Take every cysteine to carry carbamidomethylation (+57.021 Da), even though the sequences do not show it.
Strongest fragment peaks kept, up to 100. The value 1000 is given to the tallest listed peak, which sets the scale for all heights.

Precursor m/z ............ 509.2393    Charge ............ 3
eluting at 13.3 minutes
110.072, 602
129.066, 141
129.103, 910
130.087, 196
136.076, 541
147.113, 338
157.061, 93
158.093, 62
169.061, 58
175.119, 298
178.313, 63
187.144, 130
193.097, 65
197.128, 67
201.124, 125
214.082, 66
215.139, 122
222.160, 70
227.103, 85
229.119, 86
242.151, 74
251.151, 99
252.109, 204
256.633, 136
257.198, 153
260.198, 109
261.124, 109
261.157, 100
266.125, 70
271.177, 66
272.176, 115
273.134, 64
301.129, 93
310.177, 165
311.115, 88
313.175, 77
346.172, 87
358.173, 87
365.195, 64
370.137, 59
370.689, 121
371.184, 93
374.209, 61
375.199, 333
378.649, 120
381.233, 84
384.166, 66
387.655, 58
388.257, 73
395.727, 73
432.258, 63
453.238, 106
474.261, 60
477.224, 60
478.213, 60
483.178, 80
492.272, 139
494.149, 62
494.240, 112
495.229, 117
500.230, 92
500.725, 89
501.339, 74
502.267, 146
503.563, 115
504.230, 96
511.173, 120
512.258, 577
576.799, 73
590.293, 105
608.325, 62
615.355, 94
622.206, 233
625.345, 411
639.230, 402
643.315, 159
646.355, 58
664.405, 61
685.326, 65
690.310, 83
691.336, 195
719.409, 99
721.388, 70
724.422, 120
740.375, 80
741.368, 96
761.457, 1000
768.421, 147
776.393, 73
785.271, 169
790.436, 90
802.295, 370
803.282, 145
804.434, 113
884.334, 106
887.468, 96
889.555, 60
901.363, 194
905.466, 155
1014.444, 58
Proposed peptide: [Formyl]-QGCHQYVIHNNK
Match confidence: 90%
PTMs: formylation on the N-terminus
Chemical formula: C64H96N22O20S
Calculated mass: 1524.6892 Da
Precursor error: +4.5 ppm
Explained intensity: 51%
Bonds covered: 11 of 11
Protein match: Insulin receptor (INSR, P06213)
Residues: 299-310
Organism: Homo sapiens
Observed mass: 1524.696 Da
Order not fixed by the main ion series: none
Marked peaks: {"y1-18": 129.103, "imm. H": 110.072, "y4": 512.258, "imm. Y": 136.076, "y5": 625.345, "b5": 639.230, "b6": 802.295, "y1": 147.113, "y3": 375.199, "b5-17": 622.206, "HN internal": 252.109, "y1-17": 130.087, "b7": 901.363, "b6-17": 785.271, "a1": 129.066, "y4(2+)": 256.633, "b4": 511.173, "y4-17": 495.229, "parent-17(3+)": 503.563, "b7-17": 884.334, "y2": 261.157, "IH internal": 251.151, "y7": 887.468, "b1": 157.061, "b5-18(2+)": 311.115, "y3-17": 358.173, "a4": 483.178, "y5(2+)": 313.175, "y9(2+)": 576.799, "HQ internal": 266.125, "b2": 214.082, "y11(2+)": 685.326, "IHN internal": 365.195, "b4-17": 494.149, "b8": 1014.444}

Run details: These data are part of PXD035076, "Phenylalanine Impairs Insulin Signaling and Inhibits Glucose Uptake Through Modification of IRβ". Taxonomy: Homo sapiens. FLAG-tagged insulin receptor expressed in HepG2 cells, anti-FLAG magnetic bead pulldown, on-bead trypsin digestion; data-dependent LC-MS/MS on Orbitrap Fusion Lumos with HCD, compared against synthetic standard peptides. Recorded for this sample: strain: HepG2; material: cells; genotype: ectopic expression of FLAG-tagged insulin receptor; extract: anti-FLAG immunoprecipitation of insulin receptor, on-bead trypsin digest. Proteins were digested with trypsin. Measured on Orbitrap Fusion Lumos (HCD).